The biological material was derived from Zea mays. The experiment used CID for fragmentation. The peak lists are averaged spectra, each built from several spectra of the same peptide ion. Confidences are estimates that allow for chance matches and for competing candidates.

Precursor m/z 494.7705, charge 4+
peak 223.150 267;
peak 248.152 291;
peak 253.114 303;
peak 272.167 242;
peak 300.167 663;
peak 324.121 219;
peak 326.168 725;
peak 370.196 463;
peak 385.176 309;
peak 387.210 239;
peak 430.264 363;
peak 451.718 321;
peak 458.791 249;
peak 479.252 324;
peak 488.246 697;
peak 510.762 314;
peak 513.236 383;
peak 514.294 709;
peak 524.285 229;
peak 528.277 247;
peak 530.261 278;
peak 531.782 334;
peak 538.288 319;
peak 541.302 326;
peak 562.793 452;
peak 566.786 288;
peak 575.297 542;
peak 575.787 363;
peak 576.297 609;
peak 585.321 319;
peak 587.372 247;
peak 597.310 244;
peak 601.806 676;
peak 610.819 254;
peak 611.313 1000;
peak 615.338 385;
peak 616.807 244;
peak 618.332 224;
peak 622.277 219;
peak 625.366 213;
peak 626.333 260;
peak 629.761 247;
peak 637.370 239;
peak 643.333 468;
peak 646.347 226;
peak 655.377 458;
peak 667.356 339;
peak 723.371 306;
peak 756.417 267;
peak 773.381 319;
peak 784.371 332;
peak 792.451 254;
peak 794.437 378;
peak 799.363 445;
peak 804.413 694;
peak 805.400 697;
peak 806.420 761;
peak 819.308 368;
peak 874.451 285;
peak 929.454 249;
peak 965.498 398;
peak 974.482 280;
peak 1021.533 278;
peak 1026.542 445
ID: IWITEIASDGVHLVGHTK (good)
Chemical formula: C90H142N24O26 | Bonds covered: 8 of 17 | Order not fixed by the main ion series: I1-W2, I3-T4, D9-L13, V14-H16, T17-K18
Marked peaks:
  248.152 y(2)
  272.167 a(2)
  300.167 b(2)
  488.246 y(14)^3+
  514.294 b(4)
  524.285 y(5)-17
  530.261 WITE internal
  531.782 y(10)^2+
  541.302 y(5)
  566.786 y(11)-17^2+
  575.297 y(11)^2+
  601.806 y(12)-18^2+
  610.819 y(12)^2+
  615.338 a(5)
  637.370 y(6)-17
  643.333 b(5)
  667.356 y(13)^2+
  723.371 y(14)-17^2+
  756.417 b(6)
  773.381 y(15)-18^2+